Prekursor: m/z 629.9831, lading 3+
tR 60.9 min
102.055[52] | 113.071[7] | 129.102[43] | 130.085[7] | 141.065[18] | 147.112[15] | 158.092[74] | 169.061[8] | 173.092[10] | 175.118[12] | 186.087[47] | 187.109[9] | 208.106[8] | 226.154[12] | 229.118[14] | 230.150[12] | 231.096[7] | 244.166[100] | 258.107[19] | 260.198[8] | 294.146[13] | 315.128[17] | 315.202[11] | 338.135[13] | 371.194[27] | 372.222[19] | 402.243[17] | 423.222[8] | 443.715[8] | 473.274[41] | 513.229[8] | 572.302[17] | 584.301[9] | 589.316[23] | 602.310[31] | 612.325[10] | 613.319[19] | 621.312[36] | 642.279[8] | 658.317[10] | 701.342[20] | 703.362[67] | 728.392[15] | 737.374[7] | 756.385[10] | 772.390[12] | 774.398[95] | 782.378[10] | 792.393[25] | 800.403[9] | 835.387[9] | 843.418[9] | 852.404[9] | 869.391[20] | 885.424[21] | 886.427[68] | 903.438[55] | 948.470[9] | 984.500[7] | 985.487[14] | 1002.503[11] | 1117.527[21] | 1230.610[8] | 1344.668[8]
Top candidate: NAETKNLDVEATETGAPK
Certainty: near certain, 99%
Alternative assignments: nothing close
PTMs: none
Calculated monoisotopic mass: 1886.9222 Da
Mass error: +2.8 ppm
From protein: ATP synthase subunit gamma, mitochondrial (ATP3, P38077)
Organism: Saccharomyces cerevisiae
Peak labels:
244.166  y2
774.398  y8
158.092  a2
886.427  b8
703.362  y7
903.438  y9
102.055  imm. E
186.087  b2
129.102  y1-H2O
473.274  y5
602.310  y6
885.424  y9-H2O
1117.527  y11
869.391  b8-NH3
372.222  y4
315.128  b3
147.112  y1
229.118  int(LD)
985.487  b9
226.154  y2-H2O
230.150  int(TK)
315.202  y3
1002.503  y10
173.092  int(AT)
756.385  y8-H2O
658.317  b6
584.301  y6-H2O
843.418  y16-NH3^2+
443.715  b8^2+
1230.610  y12
169.061  b2-NH3
1344.668  y13
130.085  y1-NH3
231.096  int(ET)
984.500  y10-H2O

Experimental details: The origin of the sample is Saccharomyces cerevisiae. Sample details: material: mitochondria. Digested with trypsin. Instrument | Orbitrap Exploris 480.